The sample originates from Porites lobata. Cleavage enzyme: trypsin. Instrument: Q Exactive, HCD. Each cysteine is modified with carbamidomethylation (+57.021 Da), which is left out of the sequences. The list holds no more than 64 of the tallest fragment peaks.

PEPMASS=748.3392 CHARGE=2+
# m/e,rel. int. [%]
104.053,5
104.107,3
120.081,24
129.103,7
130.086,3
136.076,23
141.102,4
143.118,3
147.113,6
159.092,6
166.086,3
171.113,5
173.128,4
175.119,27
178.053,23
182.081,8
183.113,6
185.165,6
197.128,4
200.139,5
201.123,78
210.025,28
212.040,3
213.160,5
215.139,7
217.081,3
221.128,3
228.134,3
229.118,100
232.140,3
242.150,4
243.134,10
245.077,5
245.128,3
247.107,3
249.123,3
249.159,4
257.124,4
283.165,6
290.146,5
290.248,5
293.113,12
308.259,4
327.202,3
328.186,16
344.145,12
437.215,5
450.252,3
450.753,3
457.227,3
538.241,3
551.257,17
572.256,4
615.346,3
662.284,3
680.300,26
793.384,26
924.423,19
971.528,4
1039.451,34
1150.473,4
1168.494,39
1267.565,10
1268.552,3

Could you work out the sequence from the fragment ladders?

Taking the precursor at m/z 748.3392 with its charge of 2+, we get a neutral mass of 1494.664 Da.

y ions read from the C-terminal end; the starting point is water plus a proton (19.018):
y1 175.119: +156.101 = R
y2 290.146: +115.027 = D
y3 437.215: +147.069 = F
y4 551.257: +114.042 = N
y5 680.300: +129.043 = E
y6 793.384: +113.084 = L/I
y7 924.423: +131.039 = M
y8 1039.451: +115.028 = D
y9 1168.494: +129.043 = E
y10 1267.565: +99.071 = V
Spacing between the final y ion and MH+: 228.11 = maybe D + L/I, or E + V, or M + P; order not shown

b ions, from the N-terminus, starting at a proton (1.007):
b2 229.118: +228.111 = maybe D + L/I, or E + V, or M + P; order not shown
b3 328.186: +99.068 = V
b4 457.227: +129.041 = E
b5 572.256: +115.029 = D

Reading, N- to C-terminus: <gap 228.111>VEDMLENFDR (unresolved stretches are given as masses). I and L are not distinguished.

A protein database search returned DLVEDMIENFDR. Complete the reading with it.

DL weighs 228.111, for the gap of 228.111.
The peptide's calculated mass is 1494.666 Da.

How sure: 99%
Peak assignments:
229.118  b2
201.123  a2
1168.494  y9
1039.451  y8
175.119  y1
680.300  y5
793.384  y6
120.081  imm(F)
924.423  y7
551.257  y4
328.186  b3
344.145  internal-VED
1267.565  y10
243.134  internal-IE
215.139  internal-IE-CO
185.165  internal-LV-CO
213.160  internal-LV
290.146  y2
104.053  imm(M)
437.215  y3
245.077  internal-ED
572.256  b5
1150.473  y9-H2O
457.227  b4
662.284  y5-H2O
217.081  internal-ED-CO